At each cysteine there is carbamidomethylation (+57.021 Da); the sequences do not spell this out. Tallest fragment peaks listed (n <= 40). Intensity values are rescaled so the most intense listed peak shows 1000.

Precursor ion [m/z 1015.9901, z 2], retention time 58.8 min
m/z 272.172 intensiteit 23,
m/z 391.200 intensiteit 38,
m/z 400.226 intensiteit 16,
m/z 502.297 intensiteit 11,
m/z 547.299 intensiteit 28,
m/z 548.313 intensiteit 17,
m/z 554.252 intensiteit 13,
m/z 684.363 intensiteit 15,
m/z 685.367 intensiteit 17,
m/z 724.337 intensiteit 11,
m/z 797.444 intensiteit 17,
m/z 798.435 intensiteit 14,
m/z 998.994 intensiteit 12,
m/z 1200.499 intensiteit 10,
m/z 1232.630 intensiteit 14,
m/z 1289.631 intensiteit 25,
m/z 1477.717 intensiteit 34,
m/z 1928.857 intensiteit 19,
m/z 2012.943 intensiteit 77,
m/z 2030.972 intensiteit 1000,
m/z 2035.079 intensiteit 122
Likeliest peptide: INYYTSGANSYLHFQPR [near certain]
Elemental formula: C93H131N25O27
Monoisotopic mass: 2029.9646 Da
Matched intensity: 81%
Protein: TonB-dependent Receptor Plug Domain (SAMN05444388_101216, A0A1M5G1Z3)
Protein positions: 459-475
Taxon: Flavobacterium johnsoniae
Neutral mass: 2029.966 Da
Stretches of unproven order: I1-Y3, T5-S6, A8-Y11, P16-R17
What each peak is:
y2 272.172
y3 400.226
y4 547.299
y5 684.363
y6 797.444
y10 1232.630
y11 1289.631
y13 1477.717
b3 391.200
b4 554.252
b6-H2O 724.337
prec 2030.972

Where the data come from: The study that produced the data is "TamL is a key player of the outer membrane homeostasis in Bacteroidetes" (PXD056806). Species sampled: Flavobacterium johnsoniae. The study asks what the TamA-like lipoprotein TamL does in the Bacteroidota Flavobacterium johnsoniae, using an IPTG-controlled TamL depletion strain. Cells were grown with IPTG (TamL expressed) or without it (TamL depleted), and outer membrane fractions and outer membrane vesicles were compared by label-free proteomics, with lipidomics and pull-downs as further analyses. Proteolysis was carried out with trypsin. Measured on timsTOF Pro.